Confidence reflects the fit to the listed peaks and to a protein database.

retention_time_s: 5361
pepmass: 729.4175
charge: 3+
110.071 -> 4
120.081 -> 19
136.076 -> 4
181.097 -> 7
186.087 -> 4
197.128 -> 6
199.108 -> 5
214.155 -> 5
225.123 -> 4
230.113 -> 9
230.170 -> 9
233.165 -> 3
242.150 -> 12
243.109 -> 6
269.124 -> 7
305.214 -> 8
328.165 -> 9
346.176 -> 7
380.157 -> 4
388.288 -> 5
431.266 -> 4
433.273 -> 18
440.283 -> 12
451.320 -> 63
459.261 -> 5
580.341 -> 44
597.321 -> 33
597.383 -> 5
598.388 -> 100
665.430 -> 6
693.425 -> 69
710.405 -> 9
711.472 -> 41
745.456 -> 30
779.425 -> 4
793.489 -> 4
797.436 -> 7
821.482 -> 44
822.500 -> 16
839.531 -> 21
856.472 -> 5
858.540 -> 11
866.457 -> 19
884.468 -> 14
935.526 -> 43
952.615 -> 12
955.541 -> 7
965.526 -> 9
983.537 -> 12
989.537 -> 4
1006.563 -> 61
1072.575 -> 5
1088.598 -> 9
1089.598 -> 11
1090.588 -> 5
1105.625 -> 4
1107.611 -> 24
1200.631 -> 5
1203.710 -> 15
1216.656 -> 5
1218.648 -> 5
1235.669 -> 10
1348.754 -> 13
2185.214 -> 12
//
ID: [TMTpro]-YEISSVPTFLFFK[TMTpro], 99%
Backbone bonds with an ion: 9 of 12
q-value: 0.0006
Source protein: Glutaredoxin-3 (Glrx3, Q9JLZ1)
Position in protein: 82-94
Organism: Rattus norvegicus
Assigned peaks: immonium F = 120.081, immonium Y = 136.076, cleaved tag = 305.214, internal PTF-18 = 328.165, internal PTF = 346.176, a1 = 440.283, y1 = 451.320, internal PTFL = 459.261, b2 = 597.321, y2 = 598.388, b3 = 710.405, y3 = 745.456, b4-18 = 779.425, b4 = 797.436, a5 = 856.472, y4 = 858.540, b5-18 = 866.457, b5 = 884.468, a6 = 955.541, b6-18 = 965.526, b6 = 983.537, y7 = 1203.710

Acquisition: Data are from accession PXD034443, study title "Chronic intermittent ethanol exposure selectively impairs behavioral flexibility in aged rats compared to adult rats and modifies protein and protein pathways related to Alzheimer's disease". Organism: Rattus norvegicus. Sample conditions: material: hippocampus; time: young adult (8 weeks old at start); tmt mix: ethanol gavage and water gavage rats; fraction: 22. The proteins were cleaved with trypsin. Analysis was carried out on Q Exactive HF.